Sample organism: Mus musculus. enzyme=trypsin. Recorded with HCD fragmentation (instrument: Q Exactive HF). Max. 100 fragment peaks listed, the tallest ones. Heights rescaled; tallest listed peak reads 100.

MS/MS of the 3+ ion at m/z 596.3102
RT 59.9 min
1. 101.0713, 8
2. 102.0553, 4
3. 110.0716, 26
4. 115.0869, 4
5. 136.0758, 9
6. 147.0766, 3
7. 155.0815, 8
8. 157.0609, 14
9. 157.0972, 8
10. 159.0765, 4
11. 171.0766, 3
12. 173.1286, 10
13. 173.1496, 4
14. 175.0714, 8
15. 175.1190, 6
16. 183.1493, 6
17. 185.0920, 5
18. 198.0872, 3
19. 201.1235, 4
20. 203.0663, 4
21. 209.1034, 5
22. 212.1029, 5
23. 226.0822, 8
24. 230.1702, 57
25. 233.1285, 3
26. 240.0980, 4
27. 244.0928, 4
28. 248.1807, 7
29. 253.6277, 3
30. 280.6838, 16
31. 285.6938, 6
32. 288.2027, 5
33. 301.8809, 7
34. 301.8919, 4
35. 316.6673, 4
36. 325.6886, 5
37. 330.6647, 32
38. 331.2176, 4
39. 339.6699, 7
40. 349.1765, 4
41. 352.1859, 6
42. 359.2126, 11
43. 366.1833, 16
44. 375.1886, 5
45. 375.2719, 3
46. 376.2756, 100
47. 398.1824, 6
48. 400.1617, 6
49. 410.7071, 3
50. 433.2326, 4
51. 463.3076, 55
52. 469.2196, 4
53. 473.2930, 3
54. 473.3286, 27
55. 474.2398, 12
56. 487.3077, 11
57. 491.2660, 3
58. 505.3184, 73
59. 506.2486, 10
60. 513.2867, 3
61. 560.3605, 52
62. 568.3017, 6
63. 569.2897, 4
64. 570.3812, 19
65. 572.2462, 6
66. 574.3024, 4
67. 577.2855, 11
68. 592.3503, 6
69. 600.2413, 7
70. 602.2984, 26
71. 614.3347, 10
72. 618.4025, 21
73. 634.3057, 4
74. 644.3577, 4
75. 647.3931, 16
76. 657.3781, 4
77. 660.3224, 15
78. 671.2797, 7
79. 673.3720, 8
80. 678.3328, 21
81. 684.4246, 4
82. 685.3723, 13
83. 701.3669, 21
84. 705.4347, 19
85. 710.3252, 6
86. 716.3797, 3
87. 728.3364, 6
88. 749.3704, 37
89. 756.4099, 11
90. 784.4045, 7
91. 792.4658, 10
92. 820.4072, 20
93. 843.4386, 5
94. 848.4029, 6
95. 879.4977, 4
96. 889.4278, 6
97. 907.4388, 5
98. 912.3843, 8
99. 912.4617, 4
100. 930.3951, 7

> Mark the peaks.
376.28 [y_1+ +K[TMT6plex]], 463.31 [y_2+ +S], 560.36 [y_3+ +P], 280.68 [y_3++], 647.39 [y_4+ +S], 203.07 [b_2+ +SD], 600.24 [b_5+ +PYH], 671.28 [b_6+ +A], 930.40 [b_9+ +TTG], 912.38 [b_9-H2O+], 175.07 [a_2+], 572.25 [a_5+], 398.18 [internal PYH], 469.22 [internal PYHA], 110.07 [Imm-H], 136.08 [Imm-Y], 230.17 [tag ion]

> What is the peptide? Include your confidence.
#1 SDPYHATTGPLSPSK[TMT6plex] (0.99)

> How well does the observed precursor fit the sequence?
Theory gives m/z 596.3106; the error is then -0.7 ppm.